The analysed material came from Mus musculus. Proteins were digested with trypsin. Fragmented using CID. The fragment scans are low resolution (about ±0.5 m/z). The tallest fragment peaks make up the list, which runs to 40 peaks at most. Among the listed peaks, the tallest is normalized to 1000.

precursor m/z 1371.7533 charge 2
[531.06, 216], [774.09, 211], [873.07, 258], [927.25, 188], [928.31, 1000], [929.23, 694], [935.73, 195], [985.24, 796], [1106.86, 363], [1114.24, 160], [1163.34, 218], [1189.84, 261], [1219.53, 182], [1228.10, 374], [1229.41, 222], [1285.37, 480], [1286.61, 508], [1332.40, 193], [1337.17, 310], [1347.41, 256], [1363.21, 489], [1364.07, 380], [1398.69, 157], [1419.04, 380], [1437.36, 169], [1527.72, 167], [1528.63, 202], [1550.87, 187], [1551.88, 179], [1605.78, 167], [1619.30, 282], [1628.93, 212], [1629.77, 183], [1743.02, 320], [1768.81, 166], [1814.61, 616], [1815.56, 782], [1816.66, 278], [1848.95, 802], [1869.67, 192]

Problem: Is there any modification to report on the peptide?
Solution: Yes. To report: acetylation on the N-terminus, a TMT 6/10/11-plex tag on K13 and a TMT 6/10/11-plex tag on K19.

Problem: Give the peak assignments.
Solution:
928.31,y6
985.24,y13 2+
1815.56,b13 iso1
929.23,y6 iso1
1814.61,b13
1285.37,y7 or y18 2+
1228.10,y17 2+
1106.86,y15 2+
873.07,b7
1163.34,y16 2+
531.06,b4
1628.93,y10
774.09,b6
935.73,y12 2+
1869.67,y12
1629.77,y10 iso1
1527.72,y9
1114.24,b9
1398.69,y8

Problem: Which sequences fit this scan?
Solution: (ac)-MDELQDVQLTEIK(tmt)PLLNDK(tmt)
Confidence: very strong, 99%

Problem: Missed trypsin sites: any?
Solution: The peptide contains none.

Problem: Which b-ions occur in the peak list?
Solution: b4, b6, b7, b9 and b13.